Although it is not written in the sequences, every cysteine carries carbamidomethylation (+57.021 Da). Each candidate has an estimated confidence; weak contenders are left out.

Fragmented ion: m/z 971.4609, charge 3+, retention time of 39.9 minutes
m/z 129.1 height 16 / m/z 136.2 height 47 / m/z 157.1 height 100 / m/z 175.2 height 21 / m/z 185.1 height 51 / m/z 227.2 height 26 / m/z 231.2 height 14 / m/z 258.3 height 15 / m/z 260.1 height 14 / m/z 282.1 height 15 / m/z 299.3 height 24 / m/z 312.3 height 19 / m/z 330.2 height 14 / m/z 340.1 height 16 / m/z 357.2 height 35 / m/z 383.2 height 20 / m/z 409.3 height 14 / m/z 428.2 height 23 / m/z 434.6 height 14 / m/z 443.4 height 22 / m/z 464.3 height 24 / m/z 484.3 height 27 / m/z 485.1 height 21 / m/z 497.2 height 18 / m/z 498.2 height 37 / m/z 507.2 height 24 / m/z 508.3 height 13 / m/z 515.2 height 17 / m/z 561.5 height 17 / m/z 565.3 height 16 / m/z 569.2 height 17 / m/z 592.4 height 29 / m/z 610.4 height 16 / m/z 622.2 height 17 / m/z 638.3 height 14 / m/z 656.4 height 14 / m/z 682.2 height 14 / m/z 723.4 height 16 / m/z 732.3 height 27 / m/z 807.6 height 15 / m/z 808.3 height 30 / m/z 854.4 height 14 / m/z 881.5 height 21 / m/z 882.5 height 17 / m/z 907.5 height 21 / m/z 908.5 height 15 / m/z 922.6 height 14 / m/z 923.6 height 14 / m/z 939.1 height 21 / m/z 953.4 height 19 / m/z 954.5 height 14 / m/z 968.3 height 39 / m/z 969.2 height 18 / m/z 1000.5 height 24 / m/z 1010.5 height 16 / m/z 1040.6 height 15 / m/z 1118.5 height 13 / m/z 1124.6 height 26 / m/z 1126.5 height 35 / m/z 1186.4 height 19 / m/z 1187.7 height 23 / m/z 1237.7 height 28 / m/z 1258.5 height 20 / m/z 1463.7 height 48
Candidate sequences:
- ALEEANALQEGHSVPEINSDTDKSETK [strong, 90%]
Chemical formula: C120H194N34O50
Calculated mass: 2911.3683 Da
Precursor error: -2.6 ppm
Cleavages seen: 11 of 26
Protein match: Serine/threonine-protein kinase 17A (STK17A, Q9UEE5)
Location: 336-362
Organism: Homo sapiens
Labelled peaks: 129.1 -> y_1-H2O; 157.1 -> a_2; 185.1 -> b_2; 443.4 -> b_4; 464.3 -> y_4; 592.4 -> y_5; 723.4 -> y_13-H2O++; 732.3 -> y_13++; 808.3 -> y_7; 922.6 -> y_17++; 1010.5 -> y_9; 1124.6 -> y_10; 1126.5 -> b_11; 1237.7 -> y_11; 1463.7 -> y_13

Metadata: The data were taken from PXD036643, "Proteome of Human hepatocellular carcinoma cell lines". The sample was prepared from Homo sapiens. Conditions of this sample: run type: fraction series; strain: HCCLM3; material: cultured cells; health: hepatocellular carcinoma; medium: DMEM with 10% fetal bovine serum; extract: whole-cell lysate tryptic peptides, high-pH reversed-phase fractionated; fraction: 2. Peptides were generated by digestion with trypsin. Precursors were fragmented using HCD; instrument: Q Exactive HF. Expect fragment mass errors of up to 0.5 m/z.